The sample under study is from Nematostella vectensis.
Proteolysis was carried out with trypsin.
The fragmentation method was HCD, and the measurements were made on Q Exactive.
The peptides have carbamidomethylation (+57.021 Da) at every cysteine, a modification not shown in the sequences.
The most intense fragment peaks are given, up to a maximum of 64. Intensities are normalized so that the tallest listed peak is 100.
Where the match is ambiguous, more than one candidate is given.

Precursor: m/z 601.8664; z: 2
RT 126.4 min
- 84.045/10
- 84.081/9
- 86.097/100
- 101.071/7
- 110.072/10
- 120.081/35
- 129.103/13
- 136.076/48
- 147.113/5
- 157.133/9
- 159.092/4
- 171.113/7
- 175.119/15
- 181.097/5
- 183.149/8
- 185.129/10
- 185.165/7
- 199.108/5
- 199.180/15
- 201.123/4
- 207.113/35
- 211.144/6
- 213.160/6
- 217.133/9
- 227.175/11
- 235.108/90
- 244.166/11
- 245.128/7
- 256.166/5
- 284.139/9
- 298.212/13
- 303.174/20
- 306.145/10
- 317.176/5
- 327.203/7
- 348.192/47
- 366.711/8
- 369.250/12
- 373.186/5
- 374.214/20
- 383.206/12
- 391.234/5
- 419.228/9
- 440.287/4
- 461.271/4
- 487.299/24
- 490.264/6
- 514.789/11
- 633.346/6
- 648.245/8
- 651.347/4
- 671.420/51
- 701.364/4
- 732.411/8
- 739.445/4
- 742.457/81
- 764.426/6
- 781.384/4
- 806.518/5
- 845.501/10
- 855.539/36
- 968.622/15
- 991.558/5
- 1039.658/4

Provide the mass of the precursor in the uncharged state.
1201.718 Da, obtained as 2 × (m/z − 1.00728).

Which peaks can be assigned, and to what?
86.097 (imm(L/I)) | 136.076 (imm(Y)) | 157.133 (AL-CO internal) | 175.119 (y1) | 185.129 (AL internal) | 199.180 (LL-CO internal) | 207.113 (a2) | 227.175 (LL internal) | 235.108 (b2) | 256.166 (LAA internal) | 298.212 (ALL internal) | 303.174 (y3) | 348.192 (b3) | 369.250 (ALLA internal) | 374.214 (y4) | 461.271 (b4) | 487.299 (y5) | 671.420 (y7) | 742.457 (y8) | 855.539 (y9) | 968.622 (y10) | 1039.658 (y11)

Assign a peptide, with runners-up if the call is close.
* YALLAAILAGAR - 0.99

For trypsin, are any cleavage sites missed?
Missed cleavages: none.

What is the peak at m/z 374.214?
Peak at m/z 374.214, assigned y4: the last 4 residues (AGAR), charge 1+.

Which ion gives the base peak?
Peak m/z 86.097 -> imm(L/I): the immonium ion of leucine or isoleucine.

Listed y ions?
y1, y3, y4, y5, y7, y8, y9, y10 and y11.